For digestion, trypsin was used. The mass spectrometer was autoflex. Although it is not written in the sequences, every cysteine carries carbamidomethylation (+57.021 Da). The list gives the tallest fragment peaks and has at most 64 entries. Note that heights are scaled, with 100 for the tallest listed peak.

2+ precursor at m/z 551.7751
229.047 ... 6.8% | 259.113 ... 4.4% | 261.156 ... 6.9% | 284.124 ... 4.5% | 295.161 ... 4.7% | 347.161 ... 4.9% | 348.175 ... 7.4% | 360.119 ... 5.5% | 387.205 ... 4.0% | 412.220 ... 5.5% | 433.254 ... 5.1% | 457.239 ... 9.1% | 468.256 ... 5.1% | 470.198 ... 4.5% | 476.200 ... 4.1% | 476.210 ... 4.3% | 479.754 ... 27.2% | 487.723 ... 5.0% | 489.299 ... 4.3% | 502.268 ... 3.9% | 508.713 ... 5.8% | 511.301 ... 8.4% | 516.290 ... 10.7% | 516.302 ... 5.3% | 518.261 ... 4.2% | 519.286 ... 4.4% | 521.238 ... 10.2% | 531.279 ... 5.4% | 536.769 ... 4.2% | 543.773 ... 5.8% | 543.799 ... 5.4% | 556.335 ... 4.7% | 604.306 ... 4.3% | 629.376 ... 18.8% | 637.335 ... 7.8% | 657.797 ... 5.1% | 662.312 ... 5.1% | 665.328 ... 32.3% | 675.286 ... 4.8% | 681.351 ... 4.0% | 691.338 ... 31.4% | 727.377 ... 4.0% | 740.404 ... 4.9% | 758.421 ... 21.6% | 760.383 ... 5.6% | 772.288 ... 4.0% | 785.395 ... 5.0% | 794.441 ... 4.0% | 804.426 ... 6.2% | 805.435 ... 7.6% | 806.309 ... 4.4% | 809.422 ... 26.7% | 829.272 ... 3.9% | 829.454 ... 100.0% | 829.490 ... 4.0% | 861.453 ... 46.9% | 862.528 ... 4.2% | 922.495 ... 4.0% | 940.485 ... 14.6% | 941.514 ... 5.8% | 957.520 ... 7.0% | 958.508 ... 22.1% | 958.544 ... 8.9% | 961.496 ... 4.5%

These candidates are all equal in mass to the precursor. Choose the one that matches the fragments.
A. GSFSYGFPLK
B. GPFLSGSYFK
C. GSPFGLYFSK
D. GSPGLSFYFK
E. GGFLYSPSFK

D: GSPGLSFYFK.

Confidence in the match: 99%
Peak assignments:
412.220: b5+
457.239: y3+
479.754: y8++
502.268: internal PGLSF
604.306: y4+
665.328: internal PGLSFY
691.338: y5+
804.426: y6+
861.453: y7+
940.485: y8-H2O+
958.508: y8+